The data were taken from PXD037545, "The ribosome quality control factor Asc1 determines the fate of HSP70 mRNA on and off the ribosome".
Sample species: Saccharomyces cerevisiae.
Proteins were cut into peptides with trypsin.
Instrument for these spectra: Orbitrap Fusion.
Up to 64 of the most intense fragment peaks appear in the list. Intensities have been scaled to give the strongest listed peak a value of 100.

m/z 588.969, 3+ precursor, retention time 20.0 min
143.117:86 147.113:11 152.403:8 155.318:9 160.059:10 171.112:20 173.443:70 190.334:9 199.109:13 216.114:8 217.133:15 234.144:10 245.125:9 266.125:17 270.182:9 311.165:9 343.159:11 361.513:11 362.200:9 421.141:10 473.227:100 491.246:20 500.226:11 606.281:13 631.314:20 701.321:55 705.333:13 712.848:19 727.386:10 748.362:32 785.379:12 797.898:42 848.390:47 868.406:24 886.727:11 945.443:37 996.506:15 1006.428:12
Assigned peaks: y1 +K = 147.113 | y2 +S = 234.144 | y3 +Q = 362.200 | y4 +E = 491.246 | y5 +D = 606.281 | y6 +V = 705.333 | y7 +Y = 868.406 | y8 +K = 996.506 | y10++ +HQ = 631.314 | y11++ +Y = 712.848 | y12++ +A = 748.362 | y13++ +V = 797.898 | b2 +GL = 171.112 | b3 +V = 270.182 | y4-H2O = 473.227 | a2 = 143.117 | int HQ = 266.125 | int AYHQ = 500.226
Assignment: GLVAYHQKYVDEQSK (confidence 99%)
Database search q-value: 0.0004
Source protein: Small ribosomal subunit protein uS9A (RPS16A, P0CX51)
Taxon: Saccharomyces cerevisiae
Measured neutral mass: 1763.885 Da
Order not shown by the fragments: G1-L2, H6-Q7